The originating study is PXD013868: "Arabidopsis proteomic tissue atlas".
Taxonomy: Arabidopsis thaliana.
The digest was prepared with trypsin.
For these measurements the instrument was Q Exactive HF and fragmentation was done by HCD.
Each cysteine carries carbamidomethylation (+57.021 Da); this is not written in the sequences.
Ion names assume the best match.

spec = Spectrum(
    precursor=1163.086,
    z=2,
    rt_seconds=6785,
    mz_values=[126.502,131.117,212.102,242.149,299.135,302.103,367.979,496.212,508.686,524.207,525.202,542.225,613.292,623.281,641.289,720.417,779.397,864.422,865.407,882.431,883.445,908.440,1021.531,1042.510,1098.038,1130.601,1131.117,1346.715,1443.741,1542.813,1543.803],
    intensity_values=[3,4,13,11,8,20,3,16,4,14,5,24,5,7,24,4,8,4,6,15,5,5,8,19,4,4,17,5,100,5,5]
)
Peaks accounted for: y7 779.397, y8 +E 908.440, y9 +L 1021.531, y13 1443.741, y14 +V 1542.813, y20++ 1042.510, b2 +LQ 242.149, b9 882.431, y21-NH3++ 1098.038, b9-H2O 864.422, b9-NH3 865.407, internal PN 212.102, internal PNS 299.135, internal PNSAGD 542.225
Best match: LQPNSAGDVPPDLLEGLADFEK (confidence 90%)
Theoretical neutral mass: 2324.1536 Da
Backbone bonds with an ion: 6 of 21
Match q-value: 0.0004
Residues the ladder does not order: L1-Q2, P3-D8, P10-L13, G16-K22